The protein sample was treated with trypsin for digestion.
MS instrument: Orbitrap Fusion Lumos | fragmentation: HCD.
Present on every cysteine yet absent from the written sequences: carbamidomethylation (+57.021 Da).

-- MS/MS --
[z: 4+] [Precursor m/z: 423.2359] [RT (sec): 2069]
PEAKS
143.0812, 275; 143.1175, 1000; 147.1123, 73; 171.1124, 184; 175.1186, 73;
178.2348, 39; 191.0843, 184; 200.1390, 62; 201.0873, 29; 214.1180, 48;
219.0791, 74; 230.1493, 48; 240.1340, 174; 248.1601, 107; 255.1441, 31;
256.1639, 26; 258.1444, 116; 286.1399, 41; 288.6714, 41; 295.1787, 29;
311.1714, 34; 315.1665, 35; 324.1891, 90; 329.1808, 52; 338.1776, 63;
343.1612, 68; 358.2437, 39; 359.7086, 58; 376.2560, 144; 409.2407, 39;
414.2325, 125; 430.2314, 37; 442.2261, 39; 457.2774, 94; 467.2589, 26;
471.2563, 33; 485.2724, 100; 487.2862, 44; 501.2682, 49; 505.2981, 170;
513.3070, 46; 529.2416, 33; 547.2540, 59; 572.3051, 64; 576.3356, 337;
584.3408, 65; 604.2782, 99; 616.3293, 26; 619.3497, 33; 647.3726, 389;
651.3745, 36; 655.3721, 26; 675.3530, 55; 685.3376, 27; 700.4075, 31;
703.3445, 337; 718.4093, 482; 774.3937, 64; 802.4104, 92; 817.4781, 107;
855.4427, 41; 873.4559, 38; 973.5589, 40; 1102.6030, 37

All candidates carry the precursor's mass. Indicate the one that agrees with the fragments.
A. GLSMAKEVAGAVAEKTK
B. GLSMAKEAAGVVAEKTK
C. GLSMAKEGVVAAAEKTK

C, sequence GLSMAKEGVVAAAEKTK. The matched b and y ions number 12 for A, 12 for B and 19 for C.

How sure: almost certain
Annotated peaks: 147.11 y1 | 248.16 y2 | 376.26 y3 | 505.30 y4 | 576.34 y5 | 288.67 y5^2 | 647.37 y6 | 324.19 y6^2 | 718.41 y7 | 359.71 y7^2 | 817.48 y8 | 409.24 y8^2 | 973.56 y10 | 487.29 y10^2 | 1102.60 y11 | 651.37 y13^2 | 171.11 b2 | 258.14 b3 | 873.46 b9 | 358.24 y3-H2O | 240.13 b3-H2O | 855.44 b9-H2O | 143.12 a2 | 230.15 a3 | 143.08 int AA | 191.08 int SM-CO | 200.14 int AK | 201.09 int AE | 214.12 int AAA | 219.08 int SM | 256.16 int GVV | 286.14 int EGV | 311.17 int AKE-H2O | 315.17 int KEG | 329.18 int AKE | 343.16 int AAAE | 414.23 int KEGV | 430.23 int AEKT